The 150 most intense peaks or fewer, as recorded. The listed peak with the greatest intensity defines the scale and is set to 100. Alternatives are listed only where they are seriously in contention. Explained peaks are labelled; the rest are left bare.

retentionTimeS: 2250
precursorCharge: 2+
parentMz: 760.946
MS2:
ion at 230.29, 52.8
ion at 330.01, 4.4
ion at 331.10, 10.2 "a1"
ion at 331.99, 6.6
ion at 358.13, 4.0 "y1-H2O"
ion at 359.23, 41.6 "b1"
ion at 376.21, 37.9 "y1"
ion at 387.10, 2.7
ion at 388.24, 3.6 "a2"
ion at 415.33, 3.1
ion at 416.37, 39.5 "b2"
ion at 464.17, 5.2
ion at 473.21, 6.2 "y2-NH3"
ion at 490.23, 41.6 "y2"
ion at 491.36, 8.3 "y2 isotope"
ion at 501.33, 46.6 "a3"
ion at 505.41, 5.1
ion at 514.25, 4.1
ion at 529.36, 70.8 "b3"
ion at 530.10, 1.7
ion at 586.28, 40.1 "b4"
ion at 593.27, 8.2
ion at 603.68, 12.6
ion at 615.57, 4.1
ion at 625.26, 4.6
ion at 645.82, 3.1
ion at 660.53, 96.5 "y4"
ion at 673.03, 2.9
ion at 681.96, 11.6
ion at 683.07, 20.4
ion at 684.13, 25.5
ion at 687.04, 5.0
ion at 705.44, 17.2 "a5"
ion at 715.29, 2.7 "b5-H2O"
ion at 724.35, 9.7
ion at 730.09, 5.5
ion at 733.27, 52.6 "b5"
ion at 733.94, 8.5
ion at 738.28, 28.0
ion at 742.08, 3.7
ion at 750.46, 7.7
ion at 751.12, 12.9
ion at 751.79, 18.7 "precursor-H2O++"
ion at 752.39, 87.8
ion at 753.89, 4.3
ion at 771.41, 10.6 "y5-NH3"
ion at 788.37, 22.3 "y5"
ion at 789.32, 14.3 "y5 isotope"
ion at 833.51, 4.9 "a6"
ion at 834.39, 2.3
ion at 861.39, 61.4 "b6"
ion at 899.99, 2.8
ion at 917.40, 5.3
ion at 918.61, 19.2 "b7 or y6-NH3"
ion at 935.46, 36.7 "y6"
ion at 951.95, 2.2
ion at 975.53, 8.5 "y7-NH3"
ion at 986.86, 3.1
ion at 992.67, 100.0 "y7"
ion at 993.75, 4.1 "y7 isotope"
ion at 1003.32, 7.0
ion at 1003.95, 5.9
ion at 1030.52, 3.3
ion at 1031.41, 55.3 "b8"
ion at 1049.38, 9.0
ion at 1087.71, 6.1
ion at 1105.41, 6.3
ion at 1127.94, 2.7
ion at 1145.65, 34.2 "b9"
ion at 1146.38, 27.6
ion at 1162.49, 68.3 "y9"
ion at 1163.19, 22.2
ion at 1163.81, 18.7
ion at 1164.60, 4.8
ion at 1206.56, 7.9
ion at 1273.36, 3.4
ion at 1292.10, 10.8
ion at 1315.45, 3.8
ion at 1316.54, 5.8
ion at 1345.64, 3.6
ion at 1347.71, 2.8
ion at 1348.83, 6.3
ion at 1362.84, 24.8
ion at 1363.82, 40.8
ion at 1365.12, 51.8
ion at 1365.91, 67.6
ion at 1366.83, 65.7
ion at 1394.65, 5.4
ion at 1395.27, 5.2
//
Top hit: [TMT6plex]-EGLGFQGLNK[TMT6plex]
Confidence in the match: 0.99
Modifications: a TMT 6/10/11-plex tag on the N-terminus and a TMT 6/10/11-plex tag on K10; Calculated mass: 1519.8764 Da; Bond coverage: 8 of 9; Organism: Mus musculus; Measured neutral mass: 1519.877 Da

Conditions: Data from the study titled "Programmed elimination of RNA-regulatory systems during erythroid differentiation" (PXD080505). Species in the dataset: Homo sapiens and Mus musculus. Sample conditions: material: sorted blood reticulocytes; method: TMT multiplexed, SPS-MS3 with FAIMS; fraction: BPRP fraction 11. Protease for the digest: trypsin. The fragments were produced by CID. MS2 resolution: low (0.5 m/z tolerance).